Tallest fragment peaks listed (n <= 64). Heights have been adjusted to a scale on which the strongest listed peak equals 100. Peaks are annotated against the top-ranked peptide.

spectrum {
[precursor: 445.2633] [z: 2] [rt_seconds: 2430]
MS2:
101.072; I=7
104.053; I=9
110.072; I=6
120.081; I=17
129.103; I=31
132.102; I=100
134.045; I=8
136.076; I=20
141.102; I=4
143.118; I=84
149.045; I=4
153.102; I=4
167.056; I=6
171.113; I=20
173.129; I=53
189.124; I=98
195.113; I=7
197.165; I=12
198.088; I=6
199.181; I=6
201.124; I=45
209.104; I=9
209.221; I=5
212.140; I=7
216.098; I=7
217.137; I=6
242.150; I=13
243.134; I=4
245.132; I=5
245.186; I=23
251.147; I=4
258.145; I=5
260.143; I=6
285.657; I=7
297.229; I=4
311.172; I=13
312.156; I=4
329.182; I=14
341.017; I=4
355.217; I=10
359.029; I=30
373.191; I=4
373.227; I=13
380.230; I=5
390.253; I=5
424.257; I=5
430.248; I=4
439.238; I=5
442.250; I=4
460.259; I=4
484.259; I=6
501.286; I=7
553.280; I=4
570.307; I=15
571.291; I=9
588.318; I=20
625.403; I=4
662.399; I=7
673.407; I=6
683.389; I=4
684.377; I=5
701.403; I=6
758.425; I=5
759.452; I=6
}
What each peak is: y1 +L 132.102 | y2 +G 189.124 | b2 +KM 260.143 | b3 +L 373.227 | b4 +Q 501.286 | b4^2 251.147 | b5 +S 588.318 | b6 +L 701.403 | b7 +G 758.425 | y2-H2O 171.113 | b3-H2O 355.217 | b4-NH3 484.259 | b5-H2O 570.307 | b5-NH3 571.291 | b5-H2O^2 285.657 | b6-H2O 683.389 | b6-NH3 684.377 | a6 673.407 | int. SLG 258.145 | int. LQS-H2O 311.172 | int. LQS 329.182 | int. MLQ 373.191 | immonium Q 101.072 | immonium M 104.053
Best hit: KMLQSLGL (prob. 99%)
Intensity explained: 45%
Neutral mass: 888.512 Da
Residues the ladder does not order: K1-M2

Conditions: Organism: Macrostomum lignano. Experimental condition: strain: DV1; material: tail tissue; extract: deglycosylated. The protease used was Lys-N. The measurements used Q Exactive as the mass spectrometer and HCD for fragmentation.